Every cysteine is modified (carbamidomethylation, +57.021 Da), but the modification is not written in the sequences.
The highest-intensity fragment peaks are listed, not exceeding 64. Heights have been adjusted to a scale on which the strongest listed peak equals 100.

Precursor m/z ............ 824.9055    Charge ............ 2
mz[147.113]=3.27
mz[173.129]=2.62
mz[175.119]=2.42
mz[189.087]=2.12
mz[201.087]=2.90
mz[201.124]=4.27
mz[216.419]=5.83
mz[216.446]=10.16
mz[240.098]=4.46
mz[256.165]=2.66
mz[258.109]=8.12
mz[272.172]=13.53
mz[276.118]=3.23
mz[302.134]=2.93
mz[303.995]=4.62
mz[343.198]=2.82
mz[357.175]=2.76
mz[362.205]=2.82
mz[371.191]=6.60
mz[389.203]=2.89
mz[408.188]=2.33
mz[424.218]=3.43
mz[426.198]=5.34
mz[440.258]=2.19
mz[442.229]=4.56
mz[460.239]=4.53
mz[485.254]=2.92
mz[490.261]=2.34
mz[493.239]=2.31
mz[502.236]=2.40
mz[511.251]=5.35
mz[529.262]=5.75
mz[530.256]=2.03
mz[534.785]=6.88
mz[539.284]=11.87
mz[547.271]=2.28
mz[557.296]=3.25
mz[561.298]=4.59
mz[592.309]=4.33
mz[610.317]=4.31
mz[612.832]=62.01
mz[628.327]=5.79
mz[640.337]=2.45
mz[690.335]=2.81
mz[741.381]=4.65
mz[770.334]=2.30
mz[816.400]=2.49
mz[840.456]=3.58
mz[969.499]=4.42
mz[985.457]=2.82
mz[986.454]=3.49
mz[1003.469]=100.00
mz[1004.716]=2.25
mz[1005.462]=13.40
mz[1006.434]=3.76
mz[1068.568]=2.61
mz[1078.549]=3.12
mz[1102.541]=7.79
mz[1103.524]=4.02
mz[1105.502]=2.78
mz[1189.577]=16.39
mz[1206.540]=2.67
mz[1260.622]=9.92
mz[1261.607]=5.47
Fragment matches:
- 147.113: y1
- 362.205: y3
- 490.261: y4
- 561.298: y5
- 690.335: y6
- 1003.469: y9
- 502.236: y9++
- 1102.541: y10
- 1189.577: y11
- 1260.622: y12
- 189.087: b2
- 276.118: b3
- 389.203: b4
- 460.239: b5
- 547.271: b6
- 985.457: y9-H2O
- 986.454: y9-NH3
- 493.239: y9-H2O++
- 258.109: b3-H2O
- 371.191: b4-H2O
- 442.229: b5-H2O
- 529.262: b6-H2O
- 628.327: b7-H2O
- 816.400: prec-NH3++
- 173.129: int(SL-CO)
- 201.087: int(EA)
- 201.124: int(SL)
Top candidate: STSLASVPSEEAQQSK (confident)
Error: +0.8 ppm
Intensity explained: 49%
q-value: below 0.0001
Taxon: Bos taurus
Order not shown by the fragments: S1-T2, P8-E10, Q14-S15

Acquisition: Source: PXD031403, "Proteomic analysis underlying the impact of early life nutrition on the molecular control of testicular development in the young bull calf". Sample: Bos taurus. Cleaved with trypsin. Fragmentation: HCD; instrument: Q Exactive.